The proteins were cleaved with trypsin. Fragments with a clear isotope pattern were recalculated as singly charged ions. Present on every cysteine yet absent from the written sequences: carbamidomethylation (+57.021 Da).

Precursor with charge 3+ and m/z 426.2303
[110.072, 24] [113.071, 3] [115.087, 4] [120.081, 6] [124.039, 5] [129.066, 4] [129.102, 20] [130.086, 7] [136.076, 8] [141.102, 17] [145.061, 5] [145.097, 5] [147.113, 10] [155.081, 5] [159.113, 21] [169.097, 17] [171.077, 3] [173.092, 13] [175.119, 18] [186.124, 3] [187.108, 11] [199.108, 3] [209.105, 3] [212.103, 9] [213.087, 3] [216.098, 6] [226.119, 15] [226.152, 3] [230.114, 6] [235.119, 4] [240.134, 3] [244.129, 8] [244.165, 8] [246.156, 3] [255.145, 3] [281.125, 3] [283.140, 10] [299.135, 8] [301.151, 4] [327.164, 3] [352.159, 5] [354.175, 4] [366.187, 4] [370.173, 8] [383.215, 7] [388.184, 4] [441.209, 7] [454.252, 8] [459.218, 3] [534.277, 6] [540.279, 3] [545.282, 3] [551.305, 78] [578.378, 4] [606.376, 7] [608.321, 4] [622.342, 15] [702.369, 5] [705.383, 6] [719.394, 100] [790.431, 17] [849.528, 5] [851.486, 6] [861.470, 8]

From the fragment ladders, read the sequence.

The 3+ precursor ion, m/z 426.2303, has neutral mass 1275.669 Da.

y ladder as read from the C-terminus, with water plus a proton (19.018) as the base:
y1 175.119: +156.101 = R
y2 246.156: +71.037 = A
y3 383.215: +137.059 = H
y4 454.252: +71.037 = A
y5 551.305: +97.053 = P
y6 622.342: +71.037 = A
y7 719.394: +97.052 = P
y8 790.431: +71.037 = A
y9 861.470: +71.039 = A
Whole peptide (MH+) minus the last y ion: 415.21 = an open gap

From the N-terminus, the b series, with one proton (1.007) as its origin:
b2 187.108: +186.101 = a gap that could be S + V
b3 244.129: +57.021 = G

Across the two ladders, b 244.129 to the complement of y 861.470: 172.08 = a gap that could be A + T

Putting the steps together: <gap 186.101>G<gap 172.08>AAPAPAHAR. This is not a full sequence.

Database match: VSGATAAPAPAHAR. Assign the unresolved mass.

VS weighs 186.100, for the gap of 186.101.
AT weighs 172.085, for the gap of 172.08.
Whole peptide: calculated 1275.668 Da, measured 1275.669.

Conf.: 99%
Matched peaks:
110.07  H immonium
129.07  internal GA
145.06  internal SG
145.10  internal AT-CO
155.08  internal AT-H2O
159.11  a(2)
169.10  b(2)-H2O
173.09  internal AT
175.12  y(1)
187.11  b(2)
209.11  internal AH
212.10  internal GAT-H2O
216.10  internal SGA
226.12  b(3)-H2O
230.11  internal GAT
240.13  internal AAP
244.13  b(3)
246.16  y(2)
301.15  internal GATA
366.19  y(3)-NH3
383.22  y(3)
454.25  y(4)
534.28  y(5)-NH3
540.28  b(7)-H2O
545.28  internal PAPAHA
551.31  y(5)
622.34  y(6)
702.37  y(7)-NH3
719.39  y(7)
790.43  y(8)
861.47  y(9)